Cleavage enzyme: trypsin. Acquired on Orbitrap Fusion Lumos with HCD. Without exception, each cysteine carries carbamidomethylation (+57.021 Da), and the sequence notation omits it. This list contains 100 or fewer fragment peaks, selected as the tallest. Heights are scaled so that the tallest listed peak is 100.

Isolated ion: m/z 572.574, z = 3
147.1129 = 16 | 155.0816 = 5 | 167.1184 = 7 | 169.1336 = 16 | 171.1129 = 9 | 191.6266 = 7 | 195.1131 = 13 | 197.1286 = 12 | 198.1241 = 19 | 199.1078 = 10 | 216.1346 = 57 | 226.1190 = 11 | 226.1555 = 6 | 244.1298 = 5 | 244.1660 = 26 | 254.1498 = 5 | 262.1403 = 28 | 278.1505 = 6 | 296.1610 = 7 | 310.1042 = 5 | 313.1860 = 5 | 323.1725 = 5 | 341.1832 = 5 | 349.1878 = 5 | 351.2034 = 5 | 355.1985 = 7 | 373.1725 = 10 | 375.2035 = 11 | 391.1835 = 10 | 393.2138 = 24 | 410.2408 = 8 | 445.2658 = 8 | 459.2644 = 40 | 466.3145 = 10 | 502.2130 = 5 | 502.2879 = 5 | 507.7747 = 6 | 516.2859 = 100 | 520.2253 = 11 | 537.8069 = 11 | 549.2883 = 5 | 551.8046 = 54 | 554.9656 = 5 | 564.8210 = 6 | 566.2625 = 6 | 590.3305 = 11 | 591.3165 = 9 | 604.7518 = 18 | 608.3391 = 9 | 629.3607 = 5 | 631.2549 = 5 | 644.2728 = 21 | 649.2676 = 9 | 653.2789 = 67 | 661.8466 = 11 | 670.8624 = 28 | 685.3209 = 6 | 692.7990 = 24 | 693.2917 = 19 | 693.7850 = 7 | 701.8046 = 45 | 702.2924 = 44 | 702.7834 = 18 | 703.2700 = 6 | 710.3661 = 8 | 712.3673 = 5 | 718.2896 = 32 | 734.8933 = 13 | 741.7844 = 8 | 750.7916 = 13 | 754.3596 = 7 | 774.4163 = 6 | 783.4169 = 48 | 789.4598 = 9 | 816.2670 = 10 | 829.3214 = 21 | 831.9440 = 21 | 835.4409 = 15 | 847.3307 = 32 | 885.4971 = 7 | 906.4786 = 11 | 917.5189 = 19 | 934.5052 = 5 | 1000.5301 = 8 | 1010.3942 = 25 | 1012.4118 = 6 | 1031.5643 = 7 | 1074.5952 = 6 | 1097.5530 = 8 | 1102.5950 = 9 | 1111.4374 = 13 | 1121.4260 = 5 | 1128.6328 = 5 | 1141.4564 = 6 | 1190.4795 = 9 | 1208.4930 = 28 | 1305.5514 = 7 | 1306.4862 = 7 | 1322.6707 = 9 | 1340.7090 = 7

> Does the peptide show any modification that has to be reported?
Yes. To be listed: phosphorylation on S9.

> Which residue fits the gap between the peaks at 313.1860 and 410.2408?
They sit 97.0548 apart, and that matches proline (P) (residue mass 97.0528).

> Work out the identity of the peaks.
147.11 (y1), 198.12 (b2-H2O), 199.11 (b2-NH3), 216.13 (b2), 244.13 (y2-H2O), 254.15 (b5(2+)), 262.14 (y2), 296.16 (b3-NH3), 313.19 (b3), 373.17 (y3-H2O), 391.18 (y3), 393.21 (b4-NH3), 410.24 (b4), 502.21 (y4-H2O), 520.23 (y4), 590.33 (b6-H2O), 591.32 (b6-NH3), 604.75 (y10-H3PO4(2+)), 608.34 (b6), 631.25 (y5-H2O), 649.27 (y5), 653.28 (y11-H3PO4(2+)), 685.32 (internal-PPPTYE), 701.80 (y12-H3PO4(2+)), 718.29 (y6-H3PO4), 741.78 (y12-H2O(2+)), 750.79 (y12(2+)), 816.27 (y6), 847.33 (y7-H3PO4), 1010.39 (y8-H3PO4), 1111.44 (y9-H3PO4), 1208.49 (y10-H3PO4), 1305.55 (y11-H3PO4)

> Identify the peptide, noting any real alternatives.
SKPPPTYES(ph)EEEDK
Chance of being right: 0.99

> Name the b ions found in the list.
b2, b3, b4, b5 and b6.

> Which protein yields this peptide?
Bromodomain-containing protein 4 (BRD4, O60885), residues 593 to 606.